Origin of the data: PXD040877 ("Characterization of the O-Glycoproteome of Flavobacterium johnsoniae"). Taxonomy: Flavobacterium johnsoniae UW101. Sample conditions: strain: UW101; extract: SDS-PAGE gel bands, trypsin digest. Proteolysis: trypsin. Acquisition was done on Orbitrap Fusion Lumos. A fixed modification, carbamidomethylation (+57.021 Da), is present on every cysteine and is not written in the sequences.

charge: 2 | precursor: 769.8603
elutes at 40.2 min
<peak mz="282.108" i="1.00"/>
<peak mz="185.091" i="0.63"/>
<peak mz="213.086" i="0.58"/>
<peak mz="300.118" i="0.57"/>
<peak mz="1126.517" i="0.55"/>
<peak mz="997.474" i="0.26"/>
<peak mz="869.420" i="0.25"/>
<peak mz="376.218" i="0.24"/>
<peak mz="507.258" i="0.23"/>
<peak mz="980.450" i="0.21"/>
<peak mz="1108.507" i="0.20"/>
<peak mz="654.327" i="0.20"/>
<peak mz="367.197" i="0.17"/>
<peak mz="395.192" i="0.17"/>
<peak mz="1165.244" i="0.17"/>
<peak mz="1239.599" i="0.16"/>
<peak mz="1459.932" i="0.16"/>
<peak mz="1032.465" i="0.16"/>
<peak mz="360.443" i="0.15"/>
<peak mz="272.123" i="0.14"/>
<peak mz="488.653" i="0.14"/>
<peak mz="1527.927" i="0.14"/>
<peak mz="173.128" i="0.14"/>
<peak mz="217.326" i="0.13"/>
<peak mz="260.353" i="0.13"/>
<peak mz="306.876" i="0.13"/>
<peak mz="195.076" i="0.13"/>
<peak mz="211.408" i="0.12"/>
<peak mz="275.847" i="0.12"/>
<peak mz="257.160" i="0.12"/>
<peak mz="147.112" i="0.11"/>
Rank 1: [Delta:H(2)C(2)]-DASLEQTNFMTQK (confidence 0.85); or other (confidence 0.15)
Calculated mass: 1537.7083 Da; Intensity explained: 78%; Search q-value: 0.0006; Source protein: Acriflavin resistance protein (Fjoh_1268, A5FKH7); Residues: 575-587; Observed mass: 1537.706 Da; Order not fixed by the main ion series: D1-A2, T7-N8, T11-Q12
Ions assigned: 147.112 = y1; 185.091 = a2; 195.076 = b2-H2O; 213.086 = b2; 257.160 = y2-H2O; 272.123 = a3; 282.108 = b3-H2O; 300.118 = b3; 376.218 = y3; 395.192 = b4-H2O; 507.258 = y4; 654.327 = y5; 869.420 = y7; 980.450 = y8-NH3; 997.474 = y8; 1032.465 = b9; 1108.507 = y9-H2O; 1126.517 = y9; 1239.599 = y10